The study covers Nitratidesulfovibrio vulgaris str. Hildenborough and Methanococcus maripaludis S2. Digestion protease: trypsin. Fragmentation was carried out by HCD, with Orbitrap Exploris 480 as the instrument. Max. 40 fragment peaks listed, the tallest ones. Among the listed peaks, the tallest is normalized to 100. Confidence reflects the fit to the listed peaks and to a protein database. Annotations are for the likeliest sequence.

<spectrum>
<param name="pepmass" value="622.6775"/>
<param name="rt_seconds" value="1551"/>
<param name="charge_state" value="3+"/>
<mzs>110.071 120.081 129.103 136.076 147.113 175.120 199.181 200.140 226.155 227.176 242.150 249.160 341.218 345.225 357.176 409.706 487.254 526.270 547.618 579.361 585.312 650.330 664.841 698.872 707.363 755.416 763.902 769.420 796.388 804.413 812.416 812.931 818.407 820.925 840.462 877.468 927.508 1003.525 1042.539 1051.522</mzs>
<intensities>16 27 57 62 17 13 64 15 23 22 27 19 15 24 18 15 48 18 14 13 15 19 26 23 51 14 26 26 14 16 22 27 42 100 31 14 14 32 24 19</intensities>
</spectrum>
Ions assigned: {"imm(H)": 110.071, "imm(Y)": 136.076, "b3": 242.150, "b4": 357.176, "y7 2+": 409.706, "y4": 487.254, "y12 2+": 698.872, "y13 2+": 755.416, "y14-NH3 2+": 804.413, "y14 2+": 812.931, "y7": 818.407, "y9-NH3": 1042.539}
Shortlist:
1) AGLDISIHKLPAYPKEN (high, 90%)
Modified residues: none | Precursor error: +3.2 ppm | Cleavages seen: 5 of 16 | Protein: Ammonia transporter (amtB, Q6M149) | Neutral mass: 1865.011 Da